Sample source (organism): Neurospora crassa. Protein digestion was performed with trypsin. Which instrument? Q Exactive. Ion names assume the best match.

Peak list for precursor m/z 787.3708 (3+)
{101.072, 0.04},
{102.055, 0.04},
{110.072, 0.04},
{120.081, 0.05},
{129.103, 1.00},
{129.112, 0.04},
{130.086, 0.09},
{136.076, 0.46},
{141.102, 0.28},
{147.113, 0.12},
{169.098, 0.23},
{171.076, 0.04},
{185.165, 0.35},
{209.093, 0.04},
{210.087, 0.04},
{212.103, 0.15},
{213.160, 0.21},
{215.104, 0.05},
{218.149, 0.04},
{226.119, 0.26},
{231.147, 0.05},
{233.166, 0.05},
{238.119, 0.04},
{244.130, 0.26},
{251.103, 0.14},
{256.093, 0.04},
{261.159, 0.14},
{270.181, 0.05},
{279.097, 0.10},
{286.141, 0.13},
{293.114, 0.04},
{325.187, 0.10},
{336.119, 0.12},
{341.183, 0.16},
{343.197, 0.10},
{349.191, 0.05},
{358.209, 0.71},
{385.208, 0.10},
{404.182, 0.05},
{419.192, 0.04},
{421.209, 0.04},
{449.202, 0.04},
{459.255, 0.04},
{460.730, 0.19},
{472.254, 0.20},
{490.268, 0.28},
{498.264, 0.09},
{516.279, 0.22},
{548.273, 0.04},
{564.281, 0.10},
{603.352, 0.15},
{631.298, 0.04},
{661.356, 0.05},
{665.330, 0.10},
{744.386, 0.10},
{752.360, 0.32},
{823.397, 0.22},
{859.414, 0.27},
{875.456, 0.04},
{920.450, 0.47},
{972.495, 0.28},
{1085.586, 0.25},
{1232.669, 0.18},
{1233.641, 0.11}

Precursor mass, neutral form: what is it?
2359.091 Da; that is (m/z − 1.00728) times 3.

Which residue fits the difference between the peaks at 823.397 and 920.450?
The gap is 97.053, which matches proline (P), residue mass 97.053.

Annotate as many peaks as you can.
147.113 = y1 +K; 218.149 = y2 +A; 349.191 = y3 +M; 564.281 = y5 +SQ; 665.330 = y6 +T; 752.360 = y7 +S; 823.397 = y8 +A; 920.450 = y9 +P; 460.730 = y9^2+; 213.160 = b2 +VL; 548.273 = b5 +YDG; 661.356 = b6 +L; 875.456 = b8 +VD; 129.103 = y1-H2O; 130.086 = y1-NH3; 358.209 = b3-H2O; 185.165 = a2; 270.181 = int(GLV); 286.141 = int(DGL); 336.119 = int(YDG); 385.208 = int(DGLV); 449.202 = int(LYDG); 101.072 = imm. Q; 102.055 = imm. E; 136.076 = imm. Y

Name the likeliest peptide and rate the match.
VLYDGLVDYEDGTPASTSQMAK
Match confidence: very high

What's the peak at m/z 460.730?
Peak at m/z 460.730, assigned y9^2+: the last 9 residues (PASTSQMAK), charge 2+.

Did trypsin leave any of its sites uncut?
Zero missed sites.

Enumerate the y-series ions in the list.
y1, y2, y3, y5, y6, y7, y8 and y9.

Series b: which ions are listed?
b2, b5, b6 and b8.